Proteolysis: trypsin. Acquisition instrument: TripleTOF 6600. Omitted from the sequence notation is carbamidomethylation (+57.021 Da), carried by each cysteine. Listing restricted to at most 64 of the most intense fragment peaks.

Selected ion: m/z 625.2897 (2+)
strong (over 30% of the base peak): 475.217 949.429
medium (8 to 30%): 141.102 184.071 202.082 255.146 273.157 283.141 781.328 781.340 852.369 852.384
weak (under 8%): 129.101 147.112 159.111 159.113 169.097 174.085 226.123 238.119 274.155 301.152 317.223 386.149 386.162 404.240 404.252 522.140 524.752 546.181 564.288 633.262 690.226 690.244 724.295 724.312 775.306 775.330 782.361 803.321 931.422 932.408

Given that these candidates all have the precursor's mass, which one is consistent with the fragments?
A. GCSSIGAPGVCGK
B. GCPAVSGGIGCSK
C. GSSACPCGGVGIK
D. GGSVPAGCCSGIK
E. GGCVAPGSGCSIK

D, peptide GGSVPAGCCSGIK. b and y ions matched in the spectrum: 2 for A, 3 for B, 2 for C, 12 for D and 2 for E.

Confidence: 0.99
Labelled peaks: y1 147.112; y3 317.223; y4 404.252; y5 564.288; y6 724.312; y7 781.328; y8 852.369; y9 949.429; y9++ 475.217; y10++ 524.752; b3 202.082; b4 301.152; y1-H2O 129.101; y9-H2O 931.422; y9-NH3 932.408; b3-H2O 184.071; b4-H2O 283.141; a3 174.085; a4 273.157; PA-CO internal 141.102; PA internal 169.097; PAG internal 226.123; PAGC internal 386.149; PAGCC internal 546.181